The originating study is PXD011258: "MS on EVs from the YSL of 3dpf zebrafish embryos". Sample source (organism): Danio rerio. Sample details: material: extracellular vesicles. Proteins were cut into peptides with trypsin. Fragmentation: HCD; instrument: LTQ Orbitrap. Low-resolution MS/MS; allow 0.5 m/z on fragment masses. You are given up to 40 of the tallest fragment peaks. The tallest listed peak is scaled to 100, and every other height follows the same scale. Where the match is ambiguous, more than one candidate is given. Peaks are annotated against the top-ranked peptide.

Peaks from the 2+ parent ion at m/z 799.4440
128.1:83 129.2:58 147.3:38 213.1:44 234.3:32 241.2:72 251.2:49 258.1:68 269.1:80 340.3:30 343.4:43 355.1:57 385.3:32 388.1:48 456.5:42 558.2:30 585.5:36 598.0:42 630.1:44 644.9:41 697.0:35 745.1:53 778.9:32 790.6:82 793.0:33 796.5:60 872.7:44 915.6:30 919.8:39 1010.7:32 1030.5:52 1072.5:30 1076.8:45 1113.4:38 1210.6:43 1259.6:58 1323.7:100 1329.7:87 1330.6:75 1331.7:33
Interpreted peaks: 388.1 is y3 +IQK | 915.6 is y7 | 1030.5 is y8 +D | 1329.7 is y11 +ADI | 269.1 is b2 +(+42.01)-IL | 340.3 is b3 +A | 796.5 is b7 | 1210.6 is b10 +REE | 1323.7 is b11 +I | 251.2 is b2-H2O | 128.1 is a1 | 241.2 is a2 | 790.6 is precursor-H2O(2+) | 1330.6 is y11 13C
ID: (+42.01)-ILADIDIREEIQK
Confidence: about even
Observed mass: 1596.873 Da